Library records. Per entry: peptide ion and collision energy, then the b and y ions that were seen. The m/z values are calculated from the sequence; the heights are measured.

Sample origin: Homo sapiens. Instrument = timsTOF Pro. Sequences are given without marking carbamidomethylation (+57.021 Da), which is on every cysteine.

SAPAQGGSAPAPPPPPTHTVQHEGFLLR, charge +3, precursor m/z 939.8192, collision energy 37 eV
327.166: 0.32 b_4 | 455.225: 0.44 b_5 | 512.246: 0.28 b_6
569.268: 0.19 b_7 | 605.377: 0.53 y_5 | 656.300: 0.17 b_8
727.337: 1.00 b_9 | 767.910: 0.64 y_13(2+) | 816.436: 0.39 y_14(2+)
824.390: 0.32 b_10 | 864.963: 0.72 y_15(2+) | 871.478: 0.22 y_7
895.427: 0.45 b_11 | 962.015: 0.47 y_17(2+) | 999.537: 0.19 y_8
1042.519: 0.46 b_22(2+) | 1046.060: 0.30 y_19(2+) | 1081.579: 0.53 y_20(2+)
1089.532: 0.35 b_13 | 1107.040: 0.42 b_23(2+) | 1125.095: 0.36 y_21(2+)
1153.606: 0.52 y_22(2+) | 1182.116: 0.42 y_23(2+) | 1281.664: 0.58 y_25(2+)
1322.169: 0.38 b_27(2+)

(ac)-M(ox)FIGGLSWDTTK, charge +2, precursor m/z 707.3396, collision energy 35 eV
248.160: 0.23 y_2 | 337.122: 0.64 b_2 | 349.208: 0.27 y_3
450.206: 0.31 b_3 | 464.235: 0.51 y_4 | 507.227: 0.50 b_4
564.249: 0.26 b_5 | 650.314: 0.25 y_5 | 677.333: 0.11 b_6
737.346: 0.39 y_6 | 764.365: 0.05 b_7 | 850.430: 0.28 y_7
907.452: 0.32 y_8 | 964.473: 1.00 y_9 | 1077.557: 0.57 y_10
1224.626: 0.21 y_11

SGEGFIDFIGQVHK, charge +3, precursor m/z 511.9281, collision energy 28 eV
284.172: 0.93 y_2 | 284.664: 0.28 y_5(2+) | 331.125: 0.18 b_4
341.206: 0.79 y_6(2+) | 383.240: 0.45 y_3 | 472.253: 0.76 y_8(2+)
478.193: 0.36 b_5 | 511.299: 0.45 y_4 | 528.795: 0.63 y_9(2+)
568.320: 0.95 y_5 | 591.277: 0.27 b_6 | 602.330: 0.42 y_10(2+)
630.840: 0.45 y_11(2+) | 681.404: 1.00 y_6 | 706.304: 0.42 b_7
723.872: 0.19 y_13(2+) | 828.473: 0.41 y_7 | 943.500: 0.39 y_8
1056.584: 0.26 y_9

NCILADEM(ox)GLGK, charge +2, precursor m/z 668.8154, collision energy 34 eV
275.081: 0.58 b_2 | 317.218: 0.40 y_3 | 374.240: 0.34 y_4
388.165: 0.71 b_3 | 501.249: 0.32 b_4 | 521.275: 0.49 y_5
572.286: 0.19 b_5 | 650.318: 0.47 y_6 | 765.345: 0.53 y_7
836.382: 1.00 y_8 | 949.466: 0.97 y_9 | 1062.550: 0.45 y_10
1222.581: 0.29 y_11

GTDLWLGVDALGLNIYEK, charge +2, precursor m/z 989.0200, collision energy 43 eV
274.103: 0.47 b_3 | 387.187: 0.56 b_4 | 439.219: 0.73 y_3
552.303: 1.00 y_4 | 573.267: 0.69 b_5 | 666.346: 0.75 y_5
686.351: 0.48 b_6 | 743.372: 0.26 b_7 | 779.430: 0.48 y_6
836.451: 0.96 y_7 | 842.441: 0.58 b_8 | 949.535: 0.44 y_8
1028.505: 0.42 b_10 | 1135.599: 0.67 y_10 | 1141.589: 0.10 b_11
1234.668: 0.36 y_11 | 1291.689: 0.46 y_12 | 1311.694: 0.27 b_13
1404.773: 0.26 y_13 | 1590.853: 0.11 y_14

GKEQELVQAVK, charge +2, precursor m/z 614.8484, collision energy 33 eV
315.166: 0.58 b_3 | 317.218: 0.27 y_3 | 443.225: 0.07 b_4
445.277: 1.00 y_4 | 544.345: 0.39 y_5 | 572.267: 0.33 b_5
657.429: 0.35 y_6 | 685.352: 0.42 b_6 | 784.420: 0.20 b_7
786.472: 0.40 y_7 | 912.479: 0.27 b_8 | 914.531: 0.15 y_8
1043.573: 0.45 y_9 | 1082.584: 0.25 b_10